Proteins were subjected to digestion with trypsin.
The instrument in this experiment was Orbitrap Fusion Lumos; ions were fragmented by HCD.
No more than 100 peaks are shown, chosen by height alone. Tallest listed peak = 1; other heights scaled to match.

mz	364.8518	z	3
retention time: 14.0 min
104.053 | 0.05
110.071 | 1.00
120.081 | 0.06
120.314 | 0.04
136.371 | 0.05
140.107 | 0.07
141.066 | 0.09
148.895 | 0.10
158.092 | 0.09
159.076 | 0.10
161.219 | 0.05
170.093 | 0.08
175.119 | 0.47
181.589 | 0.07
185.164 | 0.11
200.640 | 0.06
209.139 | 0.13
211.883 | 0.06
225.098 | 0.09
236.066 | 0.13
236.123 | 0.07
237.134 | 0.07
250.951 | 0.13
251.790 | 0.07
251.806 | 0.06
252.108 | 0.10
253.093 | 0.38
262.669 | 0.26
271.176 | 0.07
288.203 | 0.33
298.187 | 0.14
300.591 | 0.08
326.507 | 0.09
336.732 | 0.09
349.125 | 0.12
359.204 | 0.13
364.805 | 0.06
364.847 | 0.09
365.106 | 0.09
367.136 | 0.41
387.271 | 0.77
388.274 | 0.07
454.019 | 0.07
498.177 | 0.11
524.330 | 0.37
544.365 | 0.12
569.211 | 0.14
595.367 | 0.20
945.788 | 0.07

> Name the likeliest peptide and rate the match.
DHNMAHVLR
Probability: 99%
Alternatives: none found

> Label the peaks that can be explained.
imm. M = 104.053; imm. H = 110.071; y1-NH3 = 158.092; y1 = 175.119; internal HV-CO = 209.139; a2 = 225.098; internal HV = 237.134; internal HN = 252.108; b2 = 253.093; y4++ = 262.669; y2-NH3 = 271.176; y2 = 288.203; y5++ = 298.187; y8+++ = 326.507; b3-H2O = 349.125; prec+++ = 364.847; b3 = 367.136; y3 = 387.271; y3 iso1 = 388.274; b4 = 498.177; y4 = 524.330; b5 = 569.211; y5 = 595.367